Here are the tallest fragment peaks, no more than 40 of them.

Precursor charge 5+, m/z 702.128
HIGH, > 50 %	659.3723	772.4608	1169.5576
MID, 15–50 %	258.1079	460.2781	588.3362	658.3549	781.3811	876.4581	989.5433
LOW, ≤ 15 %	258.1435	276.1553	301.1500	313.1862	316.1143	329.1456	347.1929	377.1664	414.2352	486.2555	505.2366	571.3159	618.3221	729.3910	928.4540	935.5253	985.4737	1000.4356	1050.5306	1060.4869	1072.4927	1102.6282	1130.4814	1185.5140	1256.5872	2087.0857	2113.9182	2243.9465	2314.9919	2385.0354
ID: DAAAEDAEEKVEEPEDKHVSYNDYLAQLAEK
Probability correct: 0.90
Molecular formula: C150H228N38O59; Theoretical neutral mass: 3505.6009 Da; Explained intensity: 47%; Backbone bonds with an ion: 9 of 30; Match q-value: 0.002; From protein: Hyaluronan/mRNA-binding protein domain-containing protein (BJF96_g4464, A0A2J8E6J3); Organism: Verticillium dahliae; Precursor neutral mass: 3505.604 Da
Peak labels: y2 at 276.1553, y3 at 347.1929, y4 at 460.2781, y5 at 588.3362, y6 at 659.3723, y7 at 772.4608, y8 at 935.5253, b3 at 258.1079, b4 at 329.1456, y2-H2O at 258.1435, y5-NH3 at 571.3159, a4 at 301.1500, int. LAQ at 313.1862, int. AED at 316.1143, int. EEKV at 486.2555

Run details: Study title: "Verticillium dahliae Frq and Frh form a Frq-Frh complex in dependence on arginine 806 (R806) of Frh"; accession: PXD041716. This one is from Verticillium dahliae JR2. Recorded for this sample: strain: JR2; material: mycelium; medium: simulated xylem medium; time: 2 days; extract: GFP pull-down eluate. The digest was prepared with trypsin. The peptides were measured on Q Exactive HF. Multiply charged fragments may be listed at their singly charged m/z, since the data were charge-deconvoluted.